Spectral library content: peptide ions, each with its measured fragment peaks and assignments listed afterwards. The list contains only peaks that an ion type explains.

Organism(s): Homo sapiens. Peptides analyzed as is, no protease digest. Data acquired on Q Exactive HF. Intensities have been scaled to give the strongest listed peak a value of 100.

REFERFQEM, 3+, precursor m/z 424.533
BEGIN PEAKS
1122.533 / 39 = b8
1105.513 / 10 = b8-NH3
1094.538 / 100 = a8
993.490 / 55 = b7
965.495 / 37 = a7
718.364 / 24 = b5
701.337 / 2 = b5-NH3
544.250 / 1 = b4-H2O
433.220 / 13 = b3
350.680 / 1 = b5-H2O++
286.151 / 7 = b2
261.091 / 6 = y2-H2O
150.059 / 20 = y1
120.081 / 11 = immonium F
104.053 / 13 = immonium M
102.056 / 11 = immonium E
101.072 / 2 = immonium Q
END PEAKS
ID confidence: 0.99

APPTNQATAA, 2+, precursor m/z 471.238
BEGIN PEAKS
781.384 / 14 = b8
763.375 / 40 = b8-H2O
755.367 / 6 = y8-H2O
753.388 / 6 = a8
680.339 / 21 = b7
609.301 / 100 = b6
592.276 / 11 = b6-NH3
538.264 / 19 = internal-PPTNQ
512.249 / 6 = internal-PTNQA
481.241 / 13 = b5
441.210 / 11 = internal-PTNQ
262.141 / 9 = y3
169.098 / 60 = b2
161.092 / 82 = y2
141.103 / 64 = a2
101.072 / 15 = immonium Q
90.056 / 38 = y1
84.045 / 15 = immonium Q-NH3
74.061 / 28 = immonium T
70.066 / 87 = immonium P
END PEAKS
ID confidence: 0.99